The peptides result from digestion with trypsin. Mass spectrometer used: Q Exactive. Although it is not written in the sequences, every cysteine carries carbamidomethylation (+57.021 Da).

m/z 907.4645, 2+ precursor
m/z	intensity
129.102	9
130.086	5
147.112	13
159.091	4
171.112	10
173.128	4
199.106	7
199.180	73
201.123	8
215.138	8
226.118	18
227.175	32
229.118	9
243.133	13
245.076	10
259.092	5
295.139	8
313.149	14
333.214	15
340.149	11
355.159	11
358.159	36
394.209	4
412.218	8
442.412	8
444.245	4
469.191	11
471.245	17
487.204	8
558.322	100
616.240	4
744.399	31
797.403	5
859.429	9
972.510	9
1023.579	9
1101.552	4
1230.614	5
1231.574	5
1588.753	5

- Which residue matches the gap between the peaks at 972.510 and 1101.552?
  The observed gap, 129.042, agrees with the residue mass of glutamate (E), 129.043.

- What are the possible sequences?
  LLEDLEELDWPQSVK
Confidence: very high, 99%

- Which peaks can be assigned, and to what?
  147.11 y1, 333.21 y3, 558.32 y5, 744.40 y6, 859.43 y7, 972.51 y8, 1101.55 y9, 227.18 b2, 471.25 b4, 129.10 y1-H2O, 130.09 y1-NH3, 444.25 y4-NH3, 199.18 a2, 201.12 internal-DL-CO, 215.14 internal-LE-CO, 226.12 internal-PQ, 229.12 internal-DL, 243.13 internal-LE, 245.08 internal-ED, 259.09 internal-EE, 295.14 internal-PQS-H2O, 313.15 internal-PQS, 340.15 internal-LED-H2O, 358.16 internal-LED, 412.22 internal-PQSV, 487.20 internal-EDLE, 159.09 immonium W